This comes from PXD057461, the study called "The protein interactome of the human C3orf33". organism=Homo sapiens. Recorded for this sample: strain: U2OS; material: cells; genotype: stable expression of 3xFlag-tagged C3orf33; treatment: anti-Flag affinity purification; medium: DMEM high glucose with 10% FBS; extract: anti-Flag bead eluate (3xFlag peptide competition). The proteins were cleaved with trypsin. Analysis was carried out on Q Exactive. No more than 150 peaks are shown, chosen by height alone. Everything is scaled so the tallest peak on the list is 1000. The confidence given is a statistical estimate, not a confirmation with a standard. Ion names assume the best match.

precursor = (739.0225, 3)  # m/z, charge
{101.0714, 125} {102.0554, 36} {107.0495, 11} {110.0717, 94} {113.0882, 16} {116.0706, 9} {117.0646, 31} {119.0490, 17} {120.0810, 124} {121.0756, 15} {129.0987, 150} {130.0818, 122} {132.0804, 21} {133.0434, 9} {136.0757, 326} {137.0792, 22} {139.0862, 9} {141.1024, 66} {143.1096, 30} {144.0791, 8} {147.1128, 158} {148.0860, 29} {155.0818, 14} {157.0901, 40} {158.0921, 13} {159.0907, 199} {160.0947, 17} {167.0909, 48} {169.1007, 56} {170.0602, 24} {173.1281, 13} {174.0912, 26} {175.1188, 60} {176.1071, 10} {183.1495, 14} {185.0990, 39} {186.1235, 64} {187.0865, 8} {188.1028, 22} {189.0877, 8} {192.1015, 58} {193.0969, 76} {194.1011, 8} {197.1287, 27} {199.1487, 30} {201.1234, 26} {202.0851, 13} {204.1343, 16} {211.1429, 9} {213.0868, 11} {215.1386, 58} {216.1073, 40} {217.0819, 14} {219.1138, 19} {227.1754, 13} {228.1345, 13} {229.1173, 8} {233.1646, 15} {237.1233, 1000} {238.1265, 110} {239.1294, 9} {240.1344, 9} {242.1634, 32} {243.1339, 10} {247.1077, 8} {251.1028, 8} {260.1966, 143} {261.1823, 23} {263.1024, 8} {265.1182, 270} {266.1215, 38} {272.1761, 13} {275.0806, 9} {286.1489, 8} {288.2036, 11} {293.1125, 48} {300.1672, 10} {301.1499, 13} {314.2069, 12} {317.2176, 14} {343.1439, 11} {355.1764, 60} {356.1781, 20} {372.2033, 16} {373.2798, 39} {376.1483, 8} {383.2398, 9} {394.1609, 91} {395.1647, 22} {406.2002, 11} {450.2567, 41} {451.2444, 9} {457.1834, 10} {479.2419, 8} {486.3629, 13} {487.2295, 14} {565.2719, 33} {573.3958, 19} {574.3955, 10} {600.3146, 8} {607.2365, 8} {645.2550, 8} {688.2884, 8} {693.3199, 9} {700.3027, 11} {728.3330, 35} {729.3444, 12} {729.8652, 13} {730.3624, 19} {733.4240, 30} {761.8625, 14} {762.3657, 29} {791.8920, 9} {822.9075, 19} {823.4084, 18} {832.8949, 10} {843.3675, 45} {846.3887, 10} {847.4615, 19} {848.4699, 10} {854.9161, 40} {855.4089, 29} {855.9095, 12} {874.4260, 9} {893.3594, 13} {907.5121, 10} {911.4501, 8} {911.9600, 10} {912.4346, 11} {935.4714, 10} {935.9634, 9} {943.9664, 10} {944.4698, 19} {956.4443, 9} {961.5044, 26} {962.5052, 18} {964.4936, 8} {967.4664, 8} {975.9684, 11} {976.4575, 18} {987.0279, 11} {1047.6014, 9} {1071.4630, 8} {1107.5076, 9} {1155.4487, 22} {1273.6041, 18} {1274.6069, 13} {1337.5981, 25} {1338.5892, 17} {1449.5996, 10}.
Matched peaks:
m/z 147.1128: y(1) +K
m/z 260.1966: y(2) +L
m/z 373.2798: y(3) +I
m/z 486.3629: y(4) +L
m/z 573.3958: y(5) +S
m/z 733.4240: y(6) +C(cam)
m/z 847.4615: y(7) +N
m/z 961.5044: y(8) +N
m/z 1337.5981: y(11) +DNM(ox)
m/z 761.8625: y(12)++ +K(cam)
m/z 854.9161: y(13)++ +W
m/z 911.4501: y(14)++ +I
m/z 975.9684: y(15)++ +E
m/z 265.1182: b(2) +TY
m/z 394.1609: b(3) +E
m/z 693.3199: b(5) +IW
m/z 1107.5076: b(8) +K(cam)DN
m/z 944.4698: y(8)-NH3
m/z 729.8652: y(12)-CH4SO++
m/z 822.9075: y(13)-CH4SO++
m/z 846.3887: y(13)-NH3++
m/z 943.9664: y(15)-CH4SO++
m/z 967.4664: y(15)-NH3++
m/z 247.1077: b(2)-H2O
m/z 376.1483: b(3)-H2O
m/z 976.4575: b(7)-NH3
m/z 237.1233: a(2)
m/z 173.1281: int. SL-CO
m/z 201.1234: int. SL
m/z 215.1386: int. EI-CO
m/z 227.1754: int. LI
m/z 243.1339: int. EI
m/z 272.1761: int. IW-CO
m/z 275.0806: int. NC(cam)
m/z 293.1125: int. YE
m/z 300.1672: int. IW
m/z 301.1499: int. K(cam)D
m/z 314.2069: int. SLI
m/z 372.2033: int. WK(cam)
m/z 487.2295: int. WK(cam)D
m/z 600.3146: int. IWK(cam)D
m/z 102.0554: E immonium
m/z 133.0434: C(cam) immonium
m/z 136.0757: Y immonium
m/z 159.0907: W immonium
m/z 137.0792: Y immonium iso1
m/z 160.0947: W immonium iso1
m/z 238.1265: a(2) iso1
m/z 239.1294: a(2) iso2
m/z 266.1215: b(2) iso1
m/z 395.1647: b(3) iso1
m/z 574.3955: y(5) iso1
m/z 730.3624: y(12)-CH4SO++ iso1
m/z 823.4084: y(13)-CH4SO++ iso1
m/z 848.4699: y(7) iso1
m/z 911.9600: y(14)++ iso1
m/z 962.5052: y(8) iso1
Top hit: TYEIWK(cam)DNM(ox)NNC(cam)SLILK
Certainty: likely
Other contenders: TYEIWKD(cam)NM(ox)NNC(cam)SLILK (unlikely)
Protein: Protein C3orf33 (C3orf33, Q6P1S2) | Position in protein: 264-280